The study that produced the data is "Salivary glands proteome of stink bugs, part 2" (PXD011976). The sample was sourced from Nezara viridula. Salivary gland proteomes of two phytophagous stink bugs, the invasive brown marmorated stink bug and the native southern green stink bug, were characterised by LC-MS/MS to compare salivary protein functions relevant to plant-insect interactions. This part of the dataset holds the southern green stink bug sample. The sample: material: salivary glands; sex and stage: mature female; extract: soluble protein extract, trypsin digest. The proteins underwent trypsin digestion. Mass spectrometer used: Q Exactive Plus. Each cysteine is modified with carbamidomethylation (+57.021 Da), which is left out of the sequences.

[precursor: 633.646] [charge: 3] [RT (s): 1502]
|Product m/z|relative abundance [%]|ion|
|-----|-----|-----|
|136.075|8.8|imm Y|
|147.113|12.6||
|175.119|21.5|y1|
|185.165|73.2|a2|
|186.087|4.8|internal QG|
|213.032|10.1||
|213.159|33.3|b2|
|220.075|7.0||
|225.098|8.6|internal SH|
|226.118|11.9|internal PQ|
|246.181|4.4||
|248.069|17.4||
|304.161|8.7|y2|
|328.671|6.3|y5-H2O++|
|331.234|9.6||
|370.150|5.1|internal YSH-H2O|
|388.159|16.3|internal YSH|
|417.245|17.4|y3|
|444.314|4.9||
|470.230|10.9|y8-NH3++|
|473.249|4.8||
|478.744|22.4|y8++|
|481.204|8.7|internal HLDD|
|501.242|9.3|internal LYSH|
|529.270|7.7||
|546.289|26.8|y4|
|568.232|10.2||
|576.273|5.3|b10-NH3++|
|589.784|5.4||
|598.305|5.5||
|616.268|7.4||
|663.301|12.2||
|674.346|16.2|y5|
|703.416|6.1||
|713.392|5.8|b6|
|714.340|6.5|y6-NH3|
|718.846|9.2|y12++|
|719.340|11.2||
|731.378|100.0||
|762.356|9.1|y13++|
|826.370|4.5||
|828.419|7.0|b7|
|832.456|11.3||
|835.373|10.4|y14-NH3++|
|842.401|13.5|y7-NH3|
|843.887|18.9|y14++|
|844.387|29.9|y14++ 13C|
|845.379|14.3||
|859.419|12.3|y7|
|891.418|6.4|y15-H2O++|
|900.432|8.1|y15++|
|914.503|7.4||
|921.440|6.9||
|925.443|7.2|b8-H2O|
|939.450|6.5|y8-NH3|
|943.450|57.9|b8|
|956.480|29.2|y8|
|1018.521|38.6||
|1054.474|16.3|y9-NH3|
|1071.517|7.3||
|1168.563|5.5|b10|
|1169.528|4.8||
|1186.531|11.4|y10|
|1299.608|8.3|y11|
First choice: VLYSHLDDPQGQEIER, very strong
Modified residues: none
Theoretical neutral mass: 1897.9170 Da
Explained intensity: 64%
Backbone bonds with an ion: 15 of 15
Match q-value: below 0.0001
Source protein: Aconitate hydratase, mitochondrial (NEZAVI_LOCUS6072, A0A9P0H5S3)
Residues: 71-86
Protein's organism: Nezara viridula
Order not shown by the fragments: none
Further peaks fit a co-eluting peptide: SCGEECVIAIK (2+), giving y1 = 147.11 | b2 = 248.07 | y3 = 331.23 | y4 = 444.31 | y6 = 703.42 | y7 = 832.46 | y9 = 1018.52